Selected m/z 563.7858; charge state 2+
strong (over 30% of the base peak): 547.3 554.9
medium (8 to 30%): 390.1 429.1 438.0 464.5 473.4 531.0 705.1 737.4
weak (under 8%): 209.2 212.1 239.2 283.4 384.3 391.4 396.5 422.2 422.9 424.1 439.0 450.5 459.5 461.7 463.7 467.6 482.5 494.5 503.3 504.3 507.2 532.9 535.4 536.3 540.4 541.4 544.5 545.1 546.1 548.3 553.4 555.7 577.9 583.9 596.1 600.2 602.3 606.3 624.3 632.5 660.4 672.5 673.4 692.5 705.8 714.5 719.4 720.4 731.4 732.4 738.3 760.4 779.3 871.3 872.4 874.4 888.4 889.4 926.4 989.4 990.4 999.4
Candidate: HTQSAVLHAY
Conf.: very strong, 99%
Chemical formula: C50H75N15O15; Theoretical neutral mass: 1125.5567 Da; Share of listed intensity explained: 55%; Cleavages seen: 7 of 9; Measured neutral mass: 1125.557 Da; Termini: one end was not made by the enzyme; Order not fixed by the main ion series: S4-V6
Explained peaks: y3 (390.1); b8 2+ (438.0); b9-H2O 2+ (464.5); b9 2+ (473.4); y4 (503.3); y4 iso1 (504.3); parent-H2O 2+ (554.9); b6 (624.3); b7-H2O (719.4); b7 (737.4); b7 iso1 (738.3); y7 (760.4); y8-NH3 (871.3); y8-NH3 iso1 (872.4); b8 (874.4); y8 (888.4); y8 iso1 (889.4); y9 (989.4); y9 iso1 (990.4)

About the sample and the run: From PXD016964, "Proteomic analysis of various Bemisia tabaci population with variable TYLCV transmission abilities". The sample originates from Bemisia tabaci. Sample conditions: material: whole adult insects; medium: cotton seedlings. Enzyme used for proteolysis: trypsin. Acquired on LTQ Orbitrap Velos. Low-resolution MS/MS; allow 0.5 m/z on fragment masses.